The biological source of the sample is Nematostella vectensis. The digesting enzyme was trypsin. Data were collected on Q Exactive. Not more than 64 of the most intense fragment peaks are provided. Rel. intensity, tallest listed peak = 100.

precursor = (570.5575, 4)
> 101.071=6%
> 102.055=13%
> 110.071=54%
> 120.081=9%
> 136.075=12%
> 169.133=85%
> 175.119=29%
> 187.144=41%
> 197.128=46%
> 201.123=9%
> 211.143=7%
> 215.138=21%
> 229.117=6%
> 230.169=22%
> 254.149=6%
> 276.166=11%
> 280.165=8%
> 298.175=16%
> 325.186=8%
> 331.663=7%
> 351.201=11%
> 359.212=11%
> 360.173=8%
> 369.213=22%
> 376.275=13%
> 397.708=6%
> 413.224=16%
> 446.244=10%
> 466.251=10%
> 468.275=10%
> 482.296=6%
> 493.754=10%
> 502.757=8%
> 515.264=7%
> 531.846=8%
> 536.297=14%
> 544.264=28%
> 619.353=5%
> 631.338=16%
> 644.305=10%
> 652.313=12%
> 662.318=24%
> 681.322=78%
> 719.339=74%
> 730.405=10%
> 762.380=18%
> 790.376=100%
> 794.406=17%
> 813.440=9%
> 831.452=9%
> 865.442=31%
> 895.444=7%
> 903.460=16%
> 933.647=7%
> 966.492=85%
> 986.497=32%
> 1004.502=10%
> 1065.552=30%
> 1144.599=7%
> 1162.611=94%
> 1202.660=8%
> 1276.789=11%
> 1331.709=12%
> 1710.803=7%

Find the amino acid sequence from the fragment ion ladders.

A precursor at m/z 570.5575 with charge 4+ means a neutral mass of 2278.201 Da.

y-ion ladder, read starting at the C-terminus, from H2O plus a proton (19.018):
y1 175.119: +156.101 = R
y2 276.166: +101.047 = T
y3 413.224: +137.058 = H
y4 544.264: +131.040 = M
y5 681.322: +137.058 = H
y6 794.406: +113.084 = L/I
y7 865.442: +71.036 = A
y8 966.492: +101.050 = T
y9 1065.552: +99.060 = V
y10 1162.611: +97.059 = P
Gap between the last y ion and the whole peptide (MH+): 1116.60 = a stretch that the mass alone does not identify

The b ladder begins at 1.007 (a proton) and is read from the N-terminus:
b1 359.212: +358.205 = E with the terminal +229.16
b2 446.244: +87.032 = S
b4 662.318: +216.074 = maybe D + T, or E + S; order not shown
b5 719.339: +57.021 = G
b6 790.376: +71.037 = A
b7 903.460: +113.084 = L/I
b8 1004.502: +101.042 = T

Between the cleavages of b 1004.502 and y 1162.611, by the precursor mass: 113.10 = L/I

That gives [+229.1629]-ES{216.074}GALTLPVTALHMHTR; these steps do not settle the rest. Each L may be isoleucine.

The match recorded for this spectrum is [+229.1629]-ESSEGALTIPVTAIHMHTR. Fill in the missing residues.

SE weighs 216.075, for the gap of 216.074.
Calculated mass 2278.194 Da; observed 2278.201 Da.

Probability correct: 99%
Peaks accounted for:
* 102.055 = Imm-E
* 110.071 = Imm-H
* 169.133 = int(PV-CO)
* 175.119 = y1
* 187.144 = int(LT-CO)
* 197.128 = int(PV)
* 201.123 = int(VT)
* 211.143 = int(IP)
* 215.138 = int(LT)
* 230.169 = whole tag
* 276.166 = y2
* 280.165 = int(PVT-H2O)
* 298.175 = int(PVT)
* 359.212 = b1
* 369.213 = int(PVTA)
* 397.708 = y6 2+
* 413.224 = y3
* 446.244 = b2
* 482.296 = int(PVTAI)
* 515.264 = b3-H2O
* 544.264 = y4
* 619.353 = int(PVTAIH)
* 644.305 = b4-H2O
* 662.318 = b4
* 681.322 = y5
* 719.339 = b5
* 762.380 = a6
* 790.376 = b6
* 794.406 = y6
* 865.442 = y7
* 903.460 = b7
* 966.492 = y8
* 986.497 = b8-H2O
* 1004.502 = b8
* 1065.552 = y9
* 1144.599 = y10-H2O
* 1162.611 = y10